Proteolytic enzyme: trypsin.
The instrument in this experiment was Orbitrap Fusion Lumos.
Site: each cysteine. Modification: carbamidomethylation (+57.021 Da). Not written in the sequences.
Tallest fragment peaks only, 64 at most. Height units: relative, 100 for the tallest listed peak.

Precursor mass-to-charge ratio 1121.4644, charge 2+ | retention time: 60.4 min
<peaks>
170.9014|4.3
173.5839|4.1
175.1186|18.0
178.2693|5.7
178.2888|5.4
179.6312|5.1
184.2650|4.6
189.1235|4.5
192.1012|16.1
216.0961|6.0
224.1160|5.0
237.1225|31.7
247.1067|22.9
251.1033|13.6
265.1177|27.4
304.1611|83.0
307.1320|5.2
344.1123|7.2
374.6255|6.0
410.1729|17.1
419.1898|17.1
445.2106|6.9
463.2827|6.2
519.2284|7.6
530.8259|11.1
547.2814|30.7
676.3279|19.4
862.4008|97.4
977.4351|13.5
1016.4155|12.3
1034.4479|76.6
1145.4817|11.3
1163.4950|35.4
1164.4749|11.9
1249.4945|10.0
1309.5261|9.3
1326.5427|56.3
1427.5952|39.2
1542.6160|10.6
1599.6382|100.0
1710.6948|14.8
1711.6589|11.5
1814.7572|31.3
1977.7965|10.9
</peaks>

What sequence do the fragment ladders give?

The precursor appears at m/z 1121.4644 with charge 2+; its neutral mass is 2240.914 Da.

y series, C-terminal residue first, counted from water plus a proton (19.018):
y1 175.1186: +156.1008 = R
y2 304.1611: +129.0425 = E
y3 419.1898: +115.0287 = D
y4 547.2814: +128.0916 = K
y5 676.3279: +129.0465 = E
y6 862.4008: +186.0729 = W
y7 977.4351: +115.0343 = D
y8 1034.4479: +57.0128 = G
y9 1163.4950: +129.0471 = E
y10 1326.5427: +163.0477 = Y
y11 1427.5952: +101.0525 = T
y12 1542.6160: +115.0208 = D
y13 1599.6382: +57.0222 = G
y 1977.7965: +378.1583 = a gap, left open
Delta mass, final y ion to intact peptide (MH+): 264.13 = perhaps T + Y (order unknown)

These singly charged ions give only part of the sequence: {264.13}{378.1583}GDTYEGDWEKDER.

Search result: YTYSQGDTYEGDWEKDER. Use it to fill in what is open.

Gap 264.13 -> YT (264.111)
Gap 378.1583 -> YSQ (378.154)
The peptide's calculated mass is 2240.913 Da.

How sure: secure
Fragment assignments:
175.1186 → y1
216.0961 → int(SQ)
237.1225 → a2
247.1067 → b2-18
251.1033 → int(YS)
265.1177 → b2
304.1611 → y2
410.1729 → b3-18
419.1898 → y3
547.2814 → y4
676.3279 → y5
862.4008 → y6
977.4351 → y7
1034.4479 → y8
1145.4817 → y9-18
1163.4950 → y9
1309.5261 → y10-17
1326.5427 → y10
1427.5952 → y11
1542.6160 → y12
1599.6382 → y13
1710.6948 → y14-17
1814.7572 → y15
1977.7965 → y16